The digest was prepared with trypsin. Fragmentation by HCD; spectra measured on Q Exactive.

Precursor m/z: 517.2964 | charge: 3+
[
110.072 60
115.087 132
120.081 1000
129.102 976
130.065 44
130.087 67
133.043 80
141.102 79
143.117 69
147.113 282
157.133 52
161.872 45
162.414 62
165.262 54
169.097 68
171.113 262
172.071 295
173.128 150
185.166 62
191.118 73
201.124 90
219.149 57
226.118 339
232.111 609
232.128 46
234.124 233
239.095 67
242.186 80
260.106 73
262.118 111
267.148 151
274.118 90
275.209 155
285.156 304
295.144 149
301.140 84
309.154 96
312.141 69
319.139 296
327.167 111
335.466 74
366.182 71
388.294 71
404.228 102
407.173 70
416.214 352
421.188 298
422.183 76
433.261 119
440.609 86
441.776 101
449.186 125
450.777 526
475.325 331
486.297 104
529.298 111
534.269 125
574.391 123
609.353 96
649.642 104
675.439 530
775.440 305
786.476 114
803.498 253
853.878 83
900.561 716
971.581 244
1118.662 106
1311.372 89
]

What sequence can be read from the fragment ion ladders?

Precursor m/z 517.2964 at 3+ works out to 1548.867 Da neutral mass.

For the y series, read from the C-terminus and start from water plus a proton (19.018):
y1 147.113: +128.095 = K
y2 275.209: +128.096 = K
y3 388.294: +113.085 = L/I
y4 475.325: +87.031 = S
y5 574.391: +99.066 = V
y6 675.439: +101.048 = T
y7 803.498: +128.059 = Q
y8 900.561: +97.063 = P
y9 971.581: +71.020 = A
y10 1118.662: +147.081 = F
What remains between the final y ion and the whole peptide (MH+)? 431.21 = an unresolved gap

b series, read from the N-terminus, beginning at a proton (1.007):
b2 171.113: +170.106 = a gap that could be A + V, or G + L/I
b3 285.156: +114.043 = N

b 285.156 plus y 1118.662 differs from the neutral mass plus two protons by 147.06 = F

What the steps support is [gap 170.106]NFFAPQTVSLKK; they leave the rest open. Any L could be I.

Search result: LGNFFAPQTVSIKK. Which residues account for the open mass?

170.106 Da is LG, whose residues add up to 170.106.
Its calculated mass is 1548.866 Da, and the precursor gives 1548.867.

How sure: high, 99%
Fragment ions: 120.08 (imm. F), 129.10 (y1-H2O+), 130.09 (y1-NH3+), 141.10 (internal AP-CO), 143.12 (a2+), 147.11 (y1+), 169.10 (internal AP), 171.11 (b2+), 172.07 (internal GN), 173.13 (internal TV-CO), 201.12 (internal TV), 226.12 (internal PQ), 234.12 (internal NF-CO), 242.19 (internal IK), 262.12 (internal NF), 267.15 (b3-H2O+), 275.21 (y2+), 285.16 (b3+), 295.14 (internal FF), 309.15 (internal PQT-H2O), 319.14 (internal GNF), 327.17 (internal PQT), 366.18 (internal FFA), 388.29 (y3+), 416.21 (internal QTVS), 441.78 (y8-H2O++), 450.78 (y8++), 475.33 (y4+), 486.30 (y9++), 574.39 (y5+), 675.44 (y6+), 775.44 (precursor++), 786.48 (y7-NH3+), 803.50 (y7+), 900.56 (y8+), 971.58 (y9+), 1118.66 (y10+)